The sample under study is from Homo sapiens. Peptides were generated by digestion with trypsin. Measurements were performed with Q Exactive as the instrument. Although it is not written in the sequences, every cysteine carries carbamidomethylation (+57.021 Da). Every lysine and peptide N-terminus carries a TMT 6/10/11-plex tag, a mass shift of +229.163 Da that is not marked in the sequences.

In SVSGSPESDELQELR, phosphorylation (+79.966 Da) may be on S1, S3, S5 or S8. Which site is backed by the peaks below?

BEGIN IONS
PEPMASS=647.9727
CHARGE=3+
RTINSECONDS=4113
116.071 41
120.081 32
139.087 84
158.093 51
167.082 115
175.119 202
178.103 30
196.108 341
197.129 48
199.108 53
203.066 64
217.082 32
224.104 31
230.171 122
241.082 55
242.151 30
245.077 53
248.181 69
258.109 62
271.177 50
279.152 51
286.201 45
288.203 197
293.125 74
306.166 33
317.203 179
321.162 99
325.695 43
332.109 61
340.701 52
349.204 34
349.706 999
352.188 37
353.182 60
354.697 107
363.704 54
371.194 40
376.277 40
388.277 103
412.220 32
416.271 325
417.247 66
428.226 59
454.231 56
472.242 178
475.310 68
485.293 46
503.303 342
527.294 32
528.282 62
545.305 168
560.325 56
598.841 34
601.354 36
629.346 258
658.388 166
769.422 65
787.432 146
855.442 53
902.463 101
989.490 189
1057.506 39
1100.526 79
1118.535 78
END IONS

The answer is S5, corresponding to SVSGS(ph)PESDELQELR. With the modification on S5 there is a fit to b3 at 503.303 and b4 at 560.325; with it on S3 there is not. ion(s): y8 at 989.490 and y9 at 1118.535 | fits: S5 | does not fit: S8. There is a fit between b1 at 317.203, b2 at 416.271 and b3 at 503.303 and S5, and none between b1 at 317.203, b2 at 416.271 and b3 at 503.303 and S1.

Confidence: confident
What each peak is:
mz,ion
175.119,y1
288.203,y2
417.247,y3
545.305,y4
658.388,y5
787.432,y6
902.463,y7
989.490,y8
1118.535,y9
317.203,b1
416.271,b2
503.303,b3
560.325,b4
158.093,y1-NH3
271.177,y2-NH3
527.294,y4-H2O
528.282,y4-NH3
769.422,y6-H2O
1100.526,y9-H2O
485.293,b3-H2O
629.346,b5-H3PO4
855.442,b7-H3PO4
1057.506,b9-H3PO4
388.277,a2
475.310,a3
203.066,SD internal
217.082,ES internal
242.151,LQ internal
245.077,DE internal
258.109,QE internal
332.109,ESD internal
353.182,ELQ-H2O internal
371.194,ELQ internal
230.171,tag ion